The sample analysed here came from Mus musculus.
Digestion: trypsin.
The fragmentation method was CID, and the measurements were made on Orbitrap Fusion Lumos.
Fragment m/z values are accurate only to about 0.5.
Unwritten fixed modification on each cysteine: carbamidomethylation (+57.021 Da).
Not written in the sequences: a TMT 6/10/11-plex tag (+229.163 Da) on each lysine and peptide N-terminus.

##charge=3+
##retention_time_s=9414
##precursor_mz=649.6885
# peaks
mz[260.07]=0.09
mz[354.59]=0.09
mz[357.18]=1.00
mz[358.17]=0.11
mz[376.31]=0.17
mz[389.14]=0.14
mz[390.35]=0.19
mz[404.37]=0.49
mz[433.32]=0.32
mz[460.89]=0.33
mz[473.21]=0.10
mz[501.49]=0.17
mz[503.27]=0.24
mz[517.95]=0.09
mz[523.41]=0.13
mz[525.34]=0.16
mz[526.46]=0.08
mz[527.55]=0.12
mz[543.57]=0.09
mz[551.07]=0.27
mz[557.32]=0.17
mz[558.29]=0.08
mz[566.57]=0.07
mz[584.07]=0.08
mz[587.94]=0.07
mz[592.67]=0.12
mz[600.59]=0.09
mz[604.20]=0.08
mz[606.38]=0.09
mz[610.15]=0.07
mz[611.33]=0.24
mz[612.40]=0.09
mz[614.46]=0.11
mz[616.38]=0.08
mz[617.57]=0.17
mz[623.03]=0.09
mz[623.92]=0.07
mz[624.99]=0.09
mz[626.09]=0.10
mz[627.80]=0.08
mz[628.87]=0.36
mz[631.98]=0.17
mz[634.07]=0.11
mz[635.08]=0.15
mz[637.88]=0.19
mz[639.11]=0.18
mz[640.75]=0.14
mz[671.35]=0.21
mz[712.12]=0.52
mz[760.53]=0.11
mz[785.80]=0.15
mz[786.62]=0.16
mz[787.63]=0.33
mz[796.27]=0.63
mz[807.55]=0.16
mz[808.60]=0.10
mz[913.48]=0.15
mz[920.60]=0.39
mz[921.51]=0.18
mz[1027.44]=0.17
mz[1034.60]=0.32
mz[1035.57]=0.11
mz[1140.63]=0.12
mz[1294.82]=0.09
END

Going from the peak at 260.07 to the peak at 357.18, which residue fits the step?
The residue matching the gap of 97.11 is proline (P), residue mass 97.05.

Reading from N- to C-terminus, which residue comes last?
G (glycine).

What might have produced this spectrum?
AVPNPVINPYQPAPPSG
How sure: very high

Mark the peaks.
y3 (260.07) | y4 (357.18) | y4 iso1 (358.17) | b6++ (404.37) | b7++ (460.89) | b8++ (517.95) | y6 (525.34) | b9-H2O++ (557.32) | b9++ (566.57) | b4 (611.33) | b4 iso1 (612.40) | b11++ (712.12) | b12++ (760.53) | b13++ (796.27) | b6 (807.55) | b6 iso1 (808.60) | y9 (913.48) | b7 (920.60) | b7 iso1 (921.51) | y10 (1027.44) | b8 (1034.60) | b8 iso1 (1035.57) | y11 (1140.63) | b10 (1294.82)